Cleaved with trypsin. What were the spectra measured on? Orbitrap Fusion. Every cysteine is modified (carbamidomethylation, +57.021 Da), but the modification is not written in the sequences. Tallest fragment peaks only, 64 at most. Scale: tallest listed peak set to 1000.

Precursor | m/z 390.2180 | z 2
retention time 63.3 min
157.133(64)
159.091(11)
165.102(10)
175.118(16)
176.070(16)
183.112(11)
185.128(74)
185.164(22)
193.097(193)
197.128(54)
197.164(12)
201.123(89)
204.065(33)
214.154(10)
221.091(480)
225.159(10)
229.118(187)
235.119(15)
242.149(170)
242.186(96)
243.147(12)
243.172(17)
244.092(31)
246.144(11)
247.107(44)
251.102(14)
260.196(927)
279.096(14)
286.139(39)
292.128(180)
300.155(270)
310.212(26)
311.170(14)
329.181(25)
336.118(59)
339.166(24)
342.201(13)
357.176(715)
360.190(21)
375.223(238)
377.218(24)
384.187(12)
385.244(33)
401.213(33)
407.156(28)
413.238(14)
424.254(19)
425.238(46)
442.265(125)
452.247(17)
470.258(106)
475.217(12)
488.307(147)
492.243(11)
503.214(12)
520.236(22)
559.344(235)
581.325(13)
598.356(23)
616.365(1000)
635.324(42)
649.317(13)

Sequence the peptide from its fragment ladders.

The neutral mass calculated from the precursor m/z 390.2180 and charge 2+ is 778.421 Da.

Beginning at water plus a proton (19.018), read the y ions from the C-terminus:
y2 260.196: +241.178 = possibly K + L/I (order not shown)
y3 375.223: +115.027 = D
y4 488.307: +113.084 = L/I
y5 559.344: +71.037 = A
y6 616.365: +57.021 = G
Between the last y ion and the whole peptide (MH+): 163.06 = Y

Reading the b ions from the N-terminus, with a proton (1.007) as the start:
b2 221.091: +220.084 = possibly G + Y (order not shown)
b3 292.128: +71.037 = A
b5 520.236: +228.108 = possibly D + L/I, or E + V, or M + P (order not shown)
Beyond the last b ion, up to the whole peptide (MH+, less water): 241.18 = possibly K + L/I (order not shown)

Partial sequence: YGALD(241.178 Da). L = Leu or Ile.

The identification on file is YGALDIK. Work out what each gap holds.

IK weighs 241.179, for the gap of 241.178.
Peptide mass: 778.423 Da (calculated).

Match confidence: very strong
Peak identities: 260.196 (y2 +IK) | 375.223 (y3 +D) | 488.307 (y4 +L) | 559.344 (y5 +A) | 616.365 (y6 +G) | 221.091 (b2 +YG) | 292.128 (b3 +A) | 520.236 (b5 +LD) | 242.186 (y2-H2O) | 243.172 (y2-NH3) | 598.356 (y6-H2O) | 193.097 (a2) | 492.243 (a5) | 157.133 (int. AL-CO) | 185.128 (int. AL) | 201.123 (int. LD-CO) | 229.118 (int. LD) | 242.149 (int. GAL) | 300.155 (int. ALD) | 342.201 (int. LDI) | 357.176 (int. GALD) | 413.238 (int. ALDI)